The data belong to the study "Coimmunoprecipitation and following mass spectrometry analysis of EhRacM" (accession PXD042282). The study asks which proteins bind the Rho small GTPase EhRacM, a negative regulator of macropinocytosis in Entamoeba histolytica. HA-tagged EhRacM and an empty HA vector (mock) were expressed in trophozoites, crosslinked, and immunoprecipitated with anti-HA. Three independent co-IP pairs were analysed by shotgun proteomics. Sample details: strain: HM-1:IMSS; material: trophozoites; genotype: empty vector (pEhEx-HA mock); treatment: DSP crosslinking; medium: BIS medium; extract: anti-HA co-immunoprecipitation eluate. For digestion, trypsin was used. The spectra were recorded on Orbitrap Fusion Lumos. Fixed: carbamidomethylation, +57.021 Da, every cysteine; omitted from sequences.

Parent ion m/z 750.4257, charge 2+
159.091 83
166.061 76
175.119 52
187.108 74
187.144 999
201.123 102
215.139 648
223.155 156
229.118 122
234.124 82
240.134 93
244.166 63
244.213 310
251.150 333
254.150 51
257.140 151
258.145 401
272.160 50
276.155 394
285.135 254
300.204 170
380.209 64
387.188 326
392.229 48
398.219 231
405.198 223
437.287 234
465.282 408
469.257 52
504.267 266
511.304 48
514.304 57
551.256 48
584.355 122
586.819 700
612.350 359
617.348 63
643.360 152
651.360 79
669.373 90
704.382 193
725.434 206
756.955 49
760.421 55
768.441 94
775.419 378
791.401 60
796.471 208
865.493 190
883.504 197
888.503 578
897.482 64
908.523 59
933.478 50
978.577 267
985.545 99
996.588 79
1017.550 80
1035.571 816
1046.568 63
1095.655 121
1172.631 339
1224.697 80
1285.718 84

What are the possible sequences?
TLLHFIASIVEEK 0.99

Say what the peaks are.
187.144 a2; 201.123 int SI; 215.139 b2; 223.155 int LH-CO; 229.118 int VE; 251.150 int LH; 254.150 int IAS-H2O; 257.140 int HF-CO; 258.145 y2-H2O; 272.160 int IAS; 276.155 y2; 285.135 int HF; 387.188 y3-H2O; 398.219 int LHF; 405.198 y3; 437.287 a4; 465.282 b4; 469.257 int HFIA; 504.267 y4; 511.304 int LLHF; 584.355 a5; 586.819 y10²⁺; 612.350 b5; 617.348 y5; 643.360 y11²⁺; 704.382 y6; 725.434 b6; 775.419 y7; 796.471 b7; 865.493 b8-H2O; 883.504 b8; 888.503 y8; 978.577 b9-H2O; 996.588 b9; 1035.571 y9; 1095.655 b10; 1172.631 y10; 1224.697 b11; 1285.718 y11